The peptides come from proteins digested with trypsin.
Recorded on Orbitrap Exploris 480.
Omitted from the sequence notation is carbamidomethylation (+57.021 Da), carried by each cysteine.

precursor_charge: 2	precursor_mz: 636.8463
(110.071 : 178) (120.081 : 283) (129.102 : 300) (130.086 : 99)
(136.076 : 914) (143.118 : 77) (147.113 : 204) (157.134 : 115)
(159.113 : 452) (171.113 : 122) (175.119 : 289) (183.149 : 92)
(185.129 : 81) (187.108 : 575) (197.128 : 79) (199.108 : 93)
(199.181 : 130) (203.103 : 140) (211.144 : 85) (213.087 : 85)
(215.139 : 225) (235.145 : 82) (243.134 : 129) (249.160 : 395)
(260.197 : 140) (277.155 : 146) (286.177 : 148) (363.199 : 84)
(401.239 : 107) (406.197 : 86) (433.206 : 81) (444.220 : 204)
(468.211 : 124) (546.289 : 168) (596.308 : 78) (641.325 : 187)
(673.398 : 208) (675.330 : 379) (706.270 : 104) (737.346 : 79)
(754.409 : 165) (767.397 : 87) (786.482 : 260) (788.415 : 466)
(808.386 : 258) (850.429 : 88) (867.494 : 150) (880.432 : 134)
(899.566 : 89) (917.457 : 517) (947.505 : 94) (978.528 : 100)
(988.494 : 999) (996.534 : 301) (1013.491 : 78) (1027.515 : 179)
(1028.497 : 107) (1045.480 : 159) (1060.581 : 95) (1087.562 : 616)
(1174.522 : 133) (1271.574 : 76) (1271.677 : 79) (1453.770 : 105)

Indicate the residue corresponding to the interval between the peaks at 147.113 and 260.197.
The two peaks differ by 113.084; this matches leucine or isoleucine (L/I), residue mass 113.084.

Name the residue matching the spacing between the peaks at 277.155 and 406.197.
For a gap of 129.042, the match is glutamate (E), with residue mass 129.043.

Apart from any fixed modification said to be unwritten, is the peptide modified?
Nope.

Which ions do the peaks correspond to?
147.113 y1 +K; 260.197 y2 +L; 641.325 y5 +HED; 754.409 y6 +L; 867.494 y7 +L; 996.534 y8 +E; 277.155 b2 +YL; 406.197 b3 +E; 1013.491 b8; 129.102 y1-H2O; 130.086 y1-NH3; 978.528 y8-H2O; 249.160 a2; 110.071 imm. H; 136.076 imm. Y

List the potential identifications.
YLELLHEDLK (0.99)

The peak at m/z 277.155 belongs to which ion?
The ion b2 gives the peak at m/z 277.155; it corresponds to the first 2 residues (YL), charge 1+.